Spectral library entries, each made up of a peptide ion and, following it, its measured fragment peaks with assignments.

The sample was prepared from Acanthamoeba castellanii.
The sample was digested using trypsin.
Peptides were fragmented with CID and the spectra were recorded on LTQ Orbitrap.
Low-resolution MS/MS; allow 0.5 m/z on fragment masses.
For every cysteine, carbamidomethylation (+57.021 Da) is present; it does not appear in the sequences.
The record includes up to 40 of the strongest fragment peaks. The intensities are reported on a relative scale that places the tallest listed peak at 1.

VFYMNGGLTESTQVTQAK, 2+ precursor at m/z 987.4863
410.3(0.130) <b3>
447.2(0.200) <y4>
546.4(0.214) <y5>
674.5(0.163) <y6>
695.3(0.105) <b6-NH3>
775.5(0.097) <y7>
776.5(0.079)
783.1(0.144) <y15 2+>
846.8(0.096)
855.9(0.250)
862.4(0.708) <y8>
863.5(0.101) <y8 iso1>
864.6(0.455) <y16 2+ or b8-H2O>
865.4(0.401)
866.4(0.094)
882.6(0.115) <b8>
905.7(0.099)
914.5(0.099)
934.9(0.099)
948.5(0.077)
957.1(0.105)
965.5(0.084) <b9-H2O>
969.4(0.105)
970.3(0.261)
971.4(0.126)
1092.6(1.000) <y10>
1093.6(0.333) <y10 iso1>
1094.6(0.111)
1112.6(0.124) <b10>
1113.7(0.092) <b10 iso1>
1205.6(0.130) <y11>
1262.7(0.312) <y12>
1263.7(0.135) <y12 iso1>
1319.7(0.328) <y13>
1320.6(0.260) <y13 iso1>
1410.5(0.100)
1433.8(0.237) <y14>
1434.9(0.190) <y14 iso1>
1527.8(0.155) <b14>
1528.7(0.196)
Assignment confidence: 99%